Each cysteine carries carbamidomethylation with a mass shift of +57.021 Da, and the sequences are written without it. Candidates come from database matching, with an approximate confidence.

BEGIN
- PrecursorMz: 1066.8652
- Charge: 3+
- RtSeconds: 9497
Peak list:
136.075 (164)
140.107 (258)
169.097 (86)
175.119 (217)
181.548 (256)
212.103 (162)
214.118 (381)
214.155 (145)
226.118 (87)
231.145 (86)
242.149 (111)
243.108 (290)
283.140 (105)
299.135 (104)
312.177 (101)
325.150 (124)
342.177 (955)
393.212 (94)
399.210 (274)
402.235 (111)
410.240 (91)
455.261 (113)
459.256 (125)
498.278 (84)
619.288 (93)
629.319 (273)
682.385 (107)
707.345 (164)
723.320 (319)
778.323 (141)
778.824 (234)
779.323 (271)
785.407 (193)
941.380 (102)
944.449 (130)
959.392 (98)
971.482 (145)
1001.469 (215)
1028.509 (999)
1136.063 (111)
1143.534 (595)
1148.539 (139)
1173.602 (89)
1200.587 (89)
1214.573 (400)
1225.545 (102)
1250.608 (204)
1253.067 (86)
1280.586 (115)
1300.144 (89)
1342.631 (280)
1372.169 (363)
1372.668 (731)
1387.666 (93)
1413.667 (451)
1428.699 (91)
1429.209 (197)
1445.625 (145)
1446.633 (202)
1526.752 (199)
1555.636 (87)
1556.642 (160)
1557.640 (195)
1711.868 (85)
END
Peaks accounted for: 175.119 y1, 214.118 b2, 312.177 y2, 325.150 b3-NH3, 342.177 b3, 393.212 y7++, 399.210 y3, 455.261 b4, 498.278 y4, 629.319 y5, 785.407 y7, 944.449 y16++, 1136.063 y20++, 1200.587 y21++, 1342.631 b25-NH3++, 1372.668 y25++, 1429.209 y26++
Match: VNQIGSVTEAIQACKLAQENGW(+15.99)GVMVSHR
Estimated confidence: 85%
Chemical formula: C135H220N42O44S2
Precursor mass error: +0.9 ppm
Explained intensity: 33%
Neutral mass: 3197.574 Da
Order not fixed by the main ion series: V1-N2, G5-T8, A10-A13, C14-W22, G23-V24

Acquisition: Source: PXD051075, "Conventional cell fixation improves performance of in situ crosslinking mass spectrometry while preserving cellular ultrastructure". Organisms in this study: Escherichia coli and Homo sapiens. The sample: strain: A549; material: cells; treatment: no fixation; dose: 1 mM labeling reagent; time: 30 min labeling; medium: Ham's F-12K with 10% FBS. The protein sample was treated with trypsin for digestion. Acquisition details: instrument Orbitrap Eclipse, fragmentation HCD.